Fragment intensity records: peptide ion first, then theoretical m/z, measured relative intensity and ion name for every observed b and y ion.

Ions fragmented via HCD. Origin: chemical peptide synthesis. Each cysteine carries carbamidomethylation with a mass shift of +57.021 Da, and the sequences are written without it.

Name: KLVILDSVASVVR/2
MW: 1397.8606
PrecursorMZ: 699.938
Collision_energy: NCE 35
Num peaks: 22
175.119 22 y1
242.186 21 b2
274.187 3 y2
341.255 40 b3
373.256 3 y3
454.339 27 b4
460.288 8 y4
473.272 1 y9++
531.325 16 y5
567.423 10 b5
630.393 9 y6
682.450 5 b6
717.425 63 y7
769.482 1 b7
832.452 76 y8
868.550 2 b8
939.587 1 b9
945.536 100 y9
1026.619 1 b10
1058.620 85 y10
1157.689 66 y11
1270.773 21 y12

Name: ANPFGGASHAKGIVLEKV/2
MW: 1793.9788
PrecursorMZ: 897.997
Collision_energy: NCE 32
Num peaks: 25
186.087 46 b2
246.181 72 y2
283.140 20 b3
375.224 20 y3
430.208 7 b4
487.230 6 b5
488.308 22 y4
587.376 12 y5
757.482 15 y7
775.410 7 b16++
805.457 100 y16++
862.478 6 y17++
885.577 12 y8
910.417 17 b10
956.614 12 y9
1038.512 7 b11
1093.673 10 y10
1180.705 13 y11
1208.617 13 b13
1307.686 22 b14
1365.785 32 y14
1420.770 11 b15
1512.853 12 y15
1549.812 11 b16
1609.906 7 y16

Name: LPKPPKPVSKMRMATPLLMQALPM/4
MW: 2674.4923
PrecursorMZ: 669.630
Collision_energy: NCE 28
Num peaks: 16
150.058 6 y1
211.144 3 b2
247.111 100 y2
339.239 2 b3
360.195 2 y3
625.035 4 b17+++
662.730 22 b18+++
706.410 12 b19+++
749.096 30 b20+++
772.775 37 b21+++
810.470 7 b22+++
831.981 5 b15++
937.049 10 b17++
993.591 19 b18++
1059.112 10 b19++
1158.659 7 b21++

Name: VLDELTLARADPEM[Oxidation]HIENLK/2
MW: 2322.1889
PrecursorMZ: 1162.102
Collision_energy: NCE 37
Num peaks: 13
147.113 8 y1
213.160 8 b2
260.197 5 y2
328.187 7 b3
374.240 11 y3
457.229 9 b4
503.282 22 y4
616.366 12 y5
1011.583 9 b9
1126.556 6 y9
1197.647 100 b11
1423.743 14 b13
1570.778 8 b14

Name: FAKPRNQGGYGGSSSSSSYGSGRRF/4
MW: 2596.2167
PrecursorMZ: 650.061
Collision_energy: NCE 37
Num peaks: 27
166.086 9 y1
219.113 6 b2
322.187 2 y2
421.717 1 y7++
465.233 2 y8++
508.749 3 y9++
552.265 5 y10++
588.799 1 b11++
595.781 11 y11++
639.297 10 y12++
679.363 1 y6
682.813 5 y13++
711.324 10 y14++
714.405 1 b6
718.662 3 y21+++
739.835 36 y15++
751.013 100 y22+++
791.374 2 b16++
793.711 31 y23+++
811.387 2 b24+++
817.390 21 y24+++
821.366 4 y16++
849.877 5 y17++
878.388 5 y18++
942.417 2 y19++
956.506 4 b9
999.438 8 y20++

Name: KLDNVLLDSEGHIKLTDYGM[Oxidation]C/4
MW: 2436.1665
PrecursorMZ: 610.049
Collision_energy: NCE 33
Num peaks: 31
179.048 100 y1
242.186 3 b2
285.666 2 b5++
326.084 10 y2
357.213 5 b3
383.105 7 y3
398.750 1 b7++
456.263 1 b8++
471.256 17 b4
546.169 4 y4
570.325 73 b5
592.812 1 b11++
631.342 1 b17+++
656.313 1 y17+++
661.196 1 y5
661.341 4 b12++
683.409 25 b6
704.704 3 b19+++
717.883 2 b13++
720.318 1 y12++
762.243 1 y6
763.834 2 y13++
796.493 2 b7
821.348 4 y14++
877.890 5 y15++
911.520 3 b8
934.432 1 y16++
946.510 2 b17++
1003.422 2 y8
1056.552 1 b19++
1116.506 1 y9

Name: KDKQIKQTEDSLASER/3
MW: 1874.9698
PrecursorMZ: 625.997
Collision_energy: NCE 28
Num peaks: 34
152.584 2 y2++
175.119 20 y1
244.129 40 b2
304.162 5 y2
371.235 12 b6++
372.224 7 b3
391.194 28 y3
435.264 35 b7++
462.231 65 y4
485.788 19 b8++
500.283 6 b4
504.236 5 y9++
550.309 38 b9++
575.315 28 y5
607.822 42 b10++
613.367 27 b5
632.312 34 y11++
651.338 14 b11++
662.347 76 y6
688.854 12 y12++
707.880 23 b12++
741.462 19 b6
743.399 12 b13++
752.884 11 y13++
777.374 81 y7
786.915 3 b14++
816.931 39 y14++
851.436 6 b15++
869.520 4 b7
874.445 53 y15++
906.416 50 y8
1007.464 100 y9
1135.523 17 y10
1263.618 4 y11

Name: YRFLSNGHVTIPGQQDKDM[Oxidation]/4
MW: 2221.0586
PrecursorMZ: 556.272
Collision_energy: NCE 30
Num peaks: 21
166.053 21 y1
281.080 9 y2
320.172 2 b2
326.634 5 y5++
409.175 13 y3
467.700 21 y8++
488.243 40 b8++
524.202 46 y4
537.778 39 b9++
588.301 100 b10++
644.844 72 b11++
652.261 39 y5
667.356 3 b5
693.370 5 b12++
721.881 21 b13++
780.319 3 y6
785.910 5 b14++
837.341 8 y7
934.393 3 y8
975.480 4 b8
1288.680 6 b11

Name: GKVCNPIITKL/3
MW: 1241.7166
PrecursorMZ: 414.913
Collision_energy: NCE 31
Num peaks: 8
132.102 48 y1
186.124 24 b2
260.197 100 y2
361.245 57 y3
445.223 22 b4
474.329 69 y4
559.266 100 b5
656.318 18 b6

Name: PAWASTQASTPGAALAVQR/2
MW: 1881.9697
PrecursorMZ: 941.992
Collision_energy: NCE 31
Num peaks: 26
169.097 22 b2
175.119 10 y1
303.178 10 y2
355.176 46 b3
402.246 8 y3
426.214 52 b4
473.283 14 y4
513.246 13 b5
586.367 6 y5
614.293 4 b6
657.404 8 y6
728.441 2 y7
742.352 12 b7
813.389 12 b8
857.947 2 y17++
882.516 100 y9
900.421 4 b9
983.563 23 y10
1001.469 3 b10
1070.595 58 y11
1141.632 47 y12
1269.691 28 y13
1370.739 25 y14
1457.771 32 y15
1528.808 18 y16
1714.887 2 y17

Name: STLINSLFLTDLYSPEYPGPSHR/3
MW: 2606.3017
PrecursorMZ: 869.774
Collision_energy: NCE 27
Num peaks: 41
175.119 17 y1
189.087 41 b2
248.635 1 y4++
302.171 81 b3
312.178 4 y2
325.672 21 y6++
399.210 2 y3
407.204 11 y7++
415.255 29 b4
496.263 9 y4
520.251 35 y9++
529.298 7 b5
553.284 9 y5
563.767 19 y10++
616.330 7 b6
645.299 5 y11++
650.337 100 y6
701.841 5 y12++
729.414 3 b7
759.355 5 y13++
809.878 9 y14++
813.400 20 y7
866.420 15 y15++
876.483 3 b8
939.955 34 y16++
942.443 3 y8
996.497 11 y17++
1039.496 62 y9
1040.013 16 y18++
1097.034 51 y19++
1126.528 47 y10
1153.576 22 y20++
1205.641 3 b11
1210.118 9 y21++
1289.591 26 y11
1318.725 2 b12
1402.675 9 y12
1517.702 7 y13
1618.750 8 y14
1731.834 3 y15
1878.902 1 y16

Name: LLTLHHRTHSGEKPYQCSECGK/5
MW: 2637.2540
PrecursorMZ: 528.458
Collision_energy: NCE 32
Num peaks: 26
147.113 19 y1
204.134 26 y2
227.175 37 b2
328.223 5 b3
364.165 43 y3
370.639 6 y6++
434.668 3 y7++
461.581 5 b12+++
493.208 22 y4
556.236 5 y14+++
564.726 23 y9++
580.240 39 y5
590.985 6 b15+++
633.671 4 b16+++
641.953 25 y16+++
687.639 100 y17+++
691.868 5 b12++
721.806 7 y12++
733.325 73 y18+++
740.270 46 y6
765.322 20 y13++
771.020 17 y19+++
804.703 6 y20+++
868.329 15 y7
1031.392 8 y8
1128.445 12 y9

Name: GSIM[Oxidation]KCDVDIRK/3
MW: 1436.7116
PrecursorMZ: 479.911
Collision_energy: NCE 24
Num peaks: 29
145.061 17 b2
147.113 5 y1
208.653 17 y3++
258.145 5 b3
266.166 11 y4++
303.214 5 y2
315.700 79 y5++
347.157 2 b6++
373.214 4 y6++
404.670 24 b7++
405.180 14 b4
416.298 37 y3
453.229 15 y7++
454.204 7 b8++
511.718 6 b9++
517.277 31 y8++
531.325 83 y4
533.275 1 b5
590.794 100 y9++
630.393 13 y5
646.310 7 b11++
647.336 57 y10++
690.852 2 y11++
693.306 2 b6
808.333 34 b7
905.451 4 y7
907.401 2 b8
1022.428 3 b9
1033.546 1 y8

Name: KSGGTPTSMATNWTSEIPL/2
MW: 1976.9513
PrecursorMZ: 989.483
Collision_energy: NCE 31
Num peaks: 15
229.155 100 y2
342.239 6 y3
431.225 10 b5
660.306 7 b13++
710.830 6 b14++
818.867 6 b16++
847.398 3 b9
875.409 2 b17++
918.435 6 b10
923.936 2 b18++
1019.483 3 b11
1133.526 8 b12
1319.605 6 b13
1636.727 2 b16
1749.811 3 b17